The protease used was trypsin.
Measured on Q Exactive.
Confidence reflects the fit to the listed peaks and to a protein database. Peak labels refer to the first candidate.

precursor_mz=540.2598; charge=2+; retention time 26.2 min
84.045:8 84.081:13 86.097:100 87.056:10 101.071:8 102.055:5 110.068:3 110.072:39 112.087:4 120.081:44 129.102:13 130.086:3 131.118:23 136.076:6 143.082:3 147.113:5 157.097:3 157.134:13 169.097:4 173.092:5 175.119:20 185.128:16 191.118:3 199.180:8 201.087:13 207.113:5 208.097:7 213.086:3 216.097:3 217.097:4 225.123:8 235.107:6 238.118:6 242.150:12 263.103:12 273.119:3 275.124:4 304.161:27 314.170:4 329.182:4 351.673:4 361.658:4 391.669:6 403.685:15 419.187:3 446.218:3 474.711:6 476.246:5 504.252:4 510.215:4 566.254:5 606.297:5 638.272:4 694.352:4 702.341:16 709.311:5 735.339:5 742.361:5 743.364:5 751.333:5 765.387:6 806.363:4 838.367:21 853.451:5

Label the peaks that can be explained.
84.045 [Imm-E-18]; 86.097 [Imm-L/I]; 101.071 [Imm-Q]; 102.055 [Imm-E]; 112.087 [Imm-R-17]; 120.081 [Imm-F]; 175.119 [y(1)]; 216.097 [internal-QS]; 225.123 [b(2)-17]; 235.107 [internal-FD-28]; 242.150 [b(2)]; 263.103 [internal-FD]; 273.119 [internal-QSG]; 304.161 [y(2)]; 329.182 [b(3)]; 419.187 [y(3)]; 474.711 [y(8)-18^2+]; 566.254 [y(4)]; 751.333 [y(6)]; 838.367 [y(7)]

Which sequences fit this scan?
LQSGQFDER
P(correct): 0.99

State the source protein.
Creatine kinase U-type, mitochondrial (CKMT1A, A0A671XXI4), residues 148 to 156.